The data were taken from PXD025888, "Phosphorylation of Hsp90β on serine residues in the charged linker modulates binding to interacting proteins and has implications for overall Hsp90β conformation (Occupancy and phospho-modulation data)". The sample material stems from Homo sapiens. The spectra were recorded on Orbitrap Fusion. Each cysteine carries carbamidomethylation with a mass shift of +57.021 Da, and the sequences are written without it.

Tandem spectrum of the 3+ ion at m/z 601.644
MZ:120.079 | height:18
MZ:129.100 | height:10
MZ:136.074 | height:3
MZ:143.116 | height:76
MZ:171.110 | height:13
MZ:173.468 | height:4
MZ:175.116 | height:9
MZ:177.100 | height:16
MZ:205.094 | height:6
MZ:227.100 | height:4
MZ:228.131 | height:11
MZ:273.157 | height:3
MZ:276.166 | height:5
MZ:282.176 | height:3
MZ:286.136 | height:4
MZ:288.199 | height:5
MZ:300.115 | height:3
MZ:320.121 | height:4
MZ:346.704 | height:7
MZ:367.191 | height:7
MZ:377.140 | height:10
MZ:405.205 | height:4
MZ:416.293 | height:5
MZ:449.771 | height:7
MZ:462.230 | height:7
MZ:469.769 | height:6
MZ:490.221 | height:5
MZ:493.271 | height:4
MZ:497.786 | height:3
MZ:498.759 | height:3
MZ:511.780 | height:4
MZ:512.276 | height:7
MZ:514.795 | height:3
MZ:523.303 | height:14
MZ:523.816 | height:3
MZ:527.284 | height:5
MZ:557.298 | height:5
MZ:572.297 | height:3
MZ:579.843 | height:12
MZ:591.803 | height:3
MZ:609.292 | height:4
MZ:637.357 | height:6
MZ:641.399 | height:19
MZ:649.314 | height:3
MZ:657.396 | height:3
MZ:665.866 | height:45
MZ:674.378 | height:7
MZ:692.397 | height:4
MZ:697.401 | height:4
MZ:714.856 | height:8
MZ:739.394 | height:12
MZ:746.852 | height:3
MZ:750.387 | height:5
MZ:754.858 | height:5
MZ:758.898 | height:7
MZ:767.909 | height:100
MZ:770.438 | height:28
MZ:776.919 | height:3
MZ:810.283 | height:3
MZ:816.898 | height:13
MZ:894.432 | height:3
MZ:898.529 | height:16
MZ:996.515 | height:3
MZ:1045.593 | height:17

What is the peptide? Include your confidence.
GIGFGDIFKEGS(ph)VKLR (99%)

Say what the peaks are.
120.079 [imm. F], 143.116 [a_2], 171.110 [b_2], 175.116 [y_1], 177.100 [int. GF-CO], 205.094 [int. GF], 228.131 [b_3], 276.166 [int. FK], 286.136 [int. GDI], 288.199 [y_2], 320.121 [int. FGD], 377.140 [int. GFGD], 405.205 [int. FKE], 416.293 [y_3], 449.771 [y_8-H3PO4 2+], 462.230 [int. FKEG], 498.759 [y_8 2+], 523.303 [y_9-H3PO4 2+], 572.297 [y_9 2+], 579.843 [y_10-H3PO4 2+], 637.357 [y_11-H3PO4 2+], 641.399 [y_6-H3PO4], 665.866 [y_12-H3PO4 2+], 714.856 [y_12 2+], 767.909 [y_14-H3PO4 2+], 770.438 [y_7-H3PO4], 816.898 [y_14 2+], 898.529 [y_8-H3PO4], 996.515 [y_8], 1045.593 [y_9-H3PO4]